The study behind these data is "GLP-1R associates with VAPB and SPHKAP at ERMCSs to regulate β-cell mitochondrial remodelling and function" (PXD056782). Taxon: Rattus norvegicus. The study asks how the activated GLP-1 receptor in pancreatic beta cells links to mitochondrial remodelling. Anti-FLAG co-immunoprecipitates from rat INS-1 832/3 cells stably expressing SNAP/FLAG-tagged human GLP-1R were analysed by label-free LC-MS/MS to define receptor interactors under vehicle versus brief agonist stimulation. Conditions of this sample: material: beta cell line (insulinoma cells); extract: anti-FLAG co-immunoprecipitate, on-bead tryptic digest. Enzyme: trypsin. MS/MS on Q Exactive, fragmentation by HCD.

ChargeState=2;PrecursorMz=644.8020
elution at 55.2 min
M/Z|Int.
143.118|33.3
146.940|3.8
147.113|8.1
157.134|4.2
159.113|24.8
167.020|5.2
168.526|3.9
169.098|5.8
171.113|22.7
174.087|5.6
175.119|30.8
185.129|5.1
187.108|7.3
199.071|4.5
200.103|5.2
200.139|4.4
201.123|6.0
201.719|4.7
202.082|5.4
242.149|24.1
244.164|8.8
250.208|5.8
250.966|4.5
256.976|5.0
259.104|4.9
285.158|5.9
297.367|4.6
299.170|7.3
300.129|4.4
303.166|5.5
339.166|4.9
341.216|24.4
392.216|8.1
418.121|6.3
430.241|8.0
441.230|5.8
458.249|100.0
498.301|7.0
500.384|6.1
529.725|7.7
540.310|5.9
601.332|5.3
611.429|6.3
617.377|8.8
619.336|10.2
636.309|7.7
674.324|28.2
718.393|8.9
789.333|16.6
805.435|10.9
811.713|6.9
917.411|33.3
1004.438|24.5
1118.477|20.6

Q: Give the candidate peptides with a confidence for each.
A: AVNSGADTDPWR
P(correct): 0.98

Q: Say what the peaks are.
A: 175.119 (y1); 458.249 (y3); 674.324 (y5); 917.411 (y8); 1004.438 (y9); 1118.477 (y10); 171.113 (b2); 285.158 (b3); 441.230 (y3-NH3); 143.118 (a2); 174.087 (internal NS-CO); 202.082 (internal NS); 259.104 (internal NSG)